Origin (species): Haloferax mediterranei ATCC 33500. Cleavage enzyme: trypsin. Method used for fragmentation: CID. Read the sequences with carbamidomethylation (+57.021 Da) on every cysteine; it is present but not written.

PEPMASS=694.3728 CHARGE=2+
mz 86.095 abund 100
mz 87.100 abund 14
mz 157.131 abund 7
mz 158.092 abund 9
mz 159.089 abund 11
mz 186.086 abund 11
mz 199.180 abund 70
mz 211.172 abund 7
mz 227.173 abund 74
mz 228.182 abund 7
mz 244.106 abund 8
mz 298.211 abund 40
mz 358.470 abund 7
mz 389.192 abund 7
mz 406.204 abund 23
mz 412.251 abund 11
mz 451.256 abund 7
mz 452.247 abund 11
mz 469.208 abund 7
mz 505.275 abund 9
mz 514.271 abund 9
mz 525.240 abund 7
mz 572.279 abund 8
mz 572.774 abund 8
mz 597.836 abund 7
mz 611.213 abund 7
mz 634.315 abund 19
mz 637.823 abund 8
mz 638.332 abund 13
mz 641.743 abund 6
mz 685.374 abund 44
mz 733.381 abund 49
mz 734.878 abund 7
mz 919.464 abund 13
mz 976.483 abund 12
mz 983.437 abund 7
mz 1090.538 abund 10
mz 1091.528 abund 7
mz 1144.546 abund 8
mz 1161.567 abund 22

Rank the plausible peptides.
#1 ILANGWVEVSSGR, probability 99%

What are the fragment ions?
86.10: imm L/I
227.17: b2+
199.18: a2+
733.38: y7+
685.37: prec-H2O++
298.21: b3+
406.20: y4+
1161.57: y11+
634.32: y6+
87.10: imm L/I M+1
638.33: b6-NH3+
919.46: y8+
976.48: y9+
452.25: b5-NH3+
186.09: int(AN)
412.25: b4+
159.09: imm W
1090.54: y10+
505.28: y5+
158.09: y1-NH3+
572.77: y11-NH3++
572.28: y11-H2O++
637.82: y12++
1144.55: y11-NH3+
244.11: int(GW)

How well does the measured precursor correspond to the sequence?
The deviation from the calculated m/z of 694.3701 is +3.9 ppm.

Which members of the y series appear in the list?
y4, y5, y6, y7, y8, y9, y10, y11 and y12.

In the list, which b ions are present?
b2, b3 and b4.